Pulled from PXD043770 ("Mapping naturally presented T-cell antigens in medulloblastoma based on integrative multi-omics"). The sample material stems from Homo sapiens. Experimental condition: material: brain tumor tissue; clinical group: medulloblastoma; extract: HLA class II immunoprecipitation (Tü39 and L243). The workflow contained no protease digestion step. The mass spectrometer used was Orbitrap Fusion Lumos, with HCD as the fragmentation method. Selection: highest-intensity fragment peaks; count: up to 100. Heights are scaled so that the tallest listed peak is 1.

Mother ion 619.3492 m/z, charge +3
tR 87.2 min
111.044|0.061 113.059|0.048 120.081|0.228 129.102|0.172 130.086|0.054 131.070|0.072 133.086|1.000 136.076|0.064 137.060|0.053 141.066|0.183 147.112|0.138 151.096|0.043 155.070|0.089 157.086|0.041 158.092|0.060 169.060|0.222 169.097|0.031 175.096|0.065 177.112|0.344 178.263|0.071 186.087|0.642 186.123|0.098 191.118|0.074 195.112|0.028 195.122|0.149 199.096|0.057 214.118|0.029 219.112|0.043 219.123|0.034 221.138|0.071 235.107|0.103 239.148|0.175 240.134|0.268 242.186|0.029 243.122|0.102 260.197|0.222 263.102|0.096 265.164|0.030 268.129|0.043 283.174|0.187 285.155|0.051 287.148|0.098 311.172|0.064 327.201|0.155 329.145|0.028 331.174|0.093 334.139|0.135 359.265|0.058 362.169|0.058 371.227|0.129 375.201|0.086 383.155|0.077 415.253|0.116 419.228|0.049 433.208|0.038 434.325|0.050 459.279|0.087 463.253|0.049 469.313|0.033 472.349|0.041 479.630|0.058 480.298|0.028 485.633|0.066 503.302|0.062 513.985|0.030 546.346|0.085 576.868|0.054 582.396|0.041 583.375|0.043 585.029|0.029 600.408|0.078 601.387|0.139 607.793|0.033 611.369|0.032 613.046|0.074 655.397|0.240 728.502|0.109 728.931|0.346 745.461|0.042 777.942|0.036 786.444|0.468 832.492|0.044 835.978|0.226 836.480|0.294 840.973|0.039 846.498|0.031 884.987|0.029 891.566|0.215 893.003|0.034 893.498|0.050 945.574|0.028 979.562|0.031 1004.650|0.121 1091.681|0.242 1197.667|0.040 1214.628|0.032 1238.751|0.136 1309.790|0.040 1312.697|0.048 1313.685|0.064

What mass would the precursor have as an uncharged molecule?
1855.026 Da, found by subtracting 1.00728 from the m/z and multiplying the difference by 3.

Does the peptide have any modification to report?
The answer is no.

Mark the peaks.
147.112 y1, 260.197 y2, 359.265 y3, 472.349 y4, 600.408 y5, 728.502 y6, 891.566 y7, 1004.650 y8, 1091.681 y9, 546.346 y9++, 1238.751 y10, 1309.790 y11, 655.397 y11++, 728.931 y12++, 786.444 y13++, 835.978 y14++, 893.003 y15++, 186.087 b2, 285.155 b3, 129.102 y1-H2O, 130.086 y1-NH3, 242.186 y2-H2O, 583.375 y5-NH3, 611.369 y10-NH3++, 169.060 b2-NH3, 268.129 b3-NH3, 383.155 b4-NH3, 158.092 a2, 186.123 int(NV-CO), 191.118 int(FA-CO), 214.118 int(NV), 219.112 int(FA), 235.107 int(FS), 263.102 int(DF), 329.145 int(NVD), 334.139 int(DFA), 362.169 int(VDF), 419.228 int(AFSL), 433.208 int(VDFA), 469.313 int(KQLV), 120.081 imm F, 136.076 imm Y, 836.480 y14++ isotope, 893.498 y15++ isotope

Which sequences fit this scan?
ANVDFAFSLYKQLVLK
Match confidence: secure
Lower-ranked matches: none close

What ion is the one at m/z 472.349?
m/z 472.349 is due to y4, that is, the last 4 residues (LVLK), charge 1+.